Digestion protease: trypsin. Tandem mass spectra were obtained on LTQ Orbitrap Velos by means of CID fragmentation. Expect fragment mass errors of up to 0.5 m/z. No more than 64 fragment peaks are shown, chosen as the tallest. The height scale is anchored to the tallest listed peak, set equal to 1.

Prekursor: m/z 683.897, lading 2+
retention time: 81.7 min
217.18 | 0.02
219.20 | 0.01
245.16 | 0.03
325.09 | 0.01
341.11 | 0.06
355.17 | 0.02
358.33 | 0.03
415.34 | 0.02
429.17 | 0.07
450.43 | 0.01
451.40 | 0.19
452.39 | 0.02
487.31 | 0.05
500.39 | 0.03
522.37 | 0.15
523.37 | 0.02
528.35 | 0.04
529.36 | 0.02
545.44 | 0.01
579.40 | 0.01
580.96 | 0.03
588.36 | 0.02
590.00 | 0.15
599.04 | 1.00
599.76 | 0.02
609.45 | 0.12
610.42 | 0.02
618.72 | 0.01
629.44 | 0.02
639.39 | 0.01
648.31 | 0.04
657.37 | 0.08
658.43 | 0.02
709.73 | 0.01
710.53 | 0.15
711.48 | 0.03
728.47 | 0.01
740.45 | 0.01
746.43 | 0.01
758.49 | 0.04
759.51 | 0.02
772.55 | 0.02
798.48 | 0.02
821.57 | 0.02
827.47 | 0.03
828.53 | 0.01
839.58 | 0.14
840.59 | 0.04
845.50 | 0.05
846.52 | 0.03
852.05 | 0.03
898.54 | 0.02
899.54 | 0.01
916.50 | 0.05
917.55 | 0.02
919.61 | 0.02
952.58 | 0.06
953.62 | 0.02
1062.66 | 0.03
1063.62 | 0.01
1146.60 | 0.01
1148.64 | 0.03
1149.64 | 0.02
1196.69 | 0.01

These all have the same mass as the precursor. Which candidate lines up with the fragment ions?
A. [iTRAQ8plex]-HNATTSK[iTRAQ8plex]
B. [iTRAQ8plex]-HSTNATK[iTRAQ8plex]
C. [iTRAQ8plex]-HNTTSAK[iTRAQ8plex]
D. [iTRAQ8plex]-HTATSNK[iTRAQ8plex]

Candidate C, [iTRAQ8plex]-HNTTSAK[iTRAQ8plex]. Compare the matched b and y ions: 6 for A, 3 for B, 8 for C and 3 for D.

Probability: 95%
Annotation: 451.40 y1; 452.39 y1 13C; 522.37 y2; 523.37 y2 13C; 528.35 a2; 609.45 y3; 610.42 y3 13C; 657.37 b3; 658.43 b3 13C; 710.53 y4; 711.48 y4 13C; 758.49 b4; 759.51 b4 13C; 827.47 b5-H2O; 845.50 b5; 846.52 b5 13C; 898.54 b6-H2O; 916.50 b6; 917.55 b6 13C